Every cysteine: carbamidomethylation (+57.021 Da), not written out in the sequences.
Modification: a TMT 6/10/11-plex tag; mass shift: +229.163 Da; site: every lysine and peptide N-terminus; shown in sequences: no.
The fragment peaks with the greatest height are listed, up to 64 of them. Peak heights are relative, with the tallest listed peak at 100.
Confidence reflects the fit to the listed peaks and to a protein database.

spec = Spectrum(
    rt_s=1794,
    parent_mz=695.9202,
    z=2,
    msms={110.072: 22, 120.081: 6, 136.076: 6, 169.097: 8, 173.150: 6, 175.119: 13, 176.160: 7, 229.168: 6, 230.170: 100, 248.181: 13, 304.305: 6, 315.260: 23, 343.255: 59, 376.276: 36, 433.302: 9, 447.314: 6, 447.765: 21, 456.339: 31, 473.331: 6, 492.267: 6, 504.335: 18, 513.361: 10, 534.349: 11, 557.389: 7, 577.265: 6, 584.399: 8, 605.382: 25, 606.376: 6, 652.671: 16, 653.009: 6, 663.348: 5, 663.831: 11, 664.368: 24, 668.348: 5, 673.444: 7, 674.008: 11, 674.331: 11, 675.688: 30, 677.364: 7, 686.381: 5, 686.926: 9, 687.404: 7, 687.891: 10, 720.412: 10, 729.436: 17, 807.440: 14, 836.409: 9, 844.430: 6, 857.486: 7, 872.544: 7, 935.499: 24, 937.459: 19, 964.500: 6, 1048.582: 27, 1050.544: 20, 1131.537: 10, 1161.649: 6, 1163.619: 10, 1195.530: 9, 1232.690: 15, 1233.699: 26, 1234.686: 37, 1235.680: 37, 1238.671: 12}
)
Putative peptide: ILGASGETGK 0.99
Modifications: only the fixed ones
Molecular formula: C55[13C]8H109N13[15N]2O19
Mass error: +1.8 ppm
Matched intensity: 39%
Source protein: Protein HTATIP2 (Htatip2, B0BNF8)
Species: Rattus norvegicus
Fragment assignments: {"230.170": "intact tag", "315.260": "a1", "343.255": "b1", "376.276": "y1", "433.302": "y2", "456.339": "b2", "513.361": "b3", "534.349": "y3", "584.399": "b4", "687.404": "p-NH3²⁺", "720.412": "y5", "807.440": "y6", "857.486": "b7", "935.499": "y8", "1048.582": "y9"}

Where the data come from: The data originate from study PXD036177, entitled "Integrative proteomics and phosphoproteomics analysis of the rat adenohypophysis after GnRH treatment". Organism of origin: Rattus norvegicus. Recorded for this sample: material: adenohypophysis; multiplexed conditions: negative control and GnRH (gonadorelin) treated. Digestion of the proteins employed trypsin. Spectra were acquired by HCD fragmentation; the instrument was Q Exactive HF.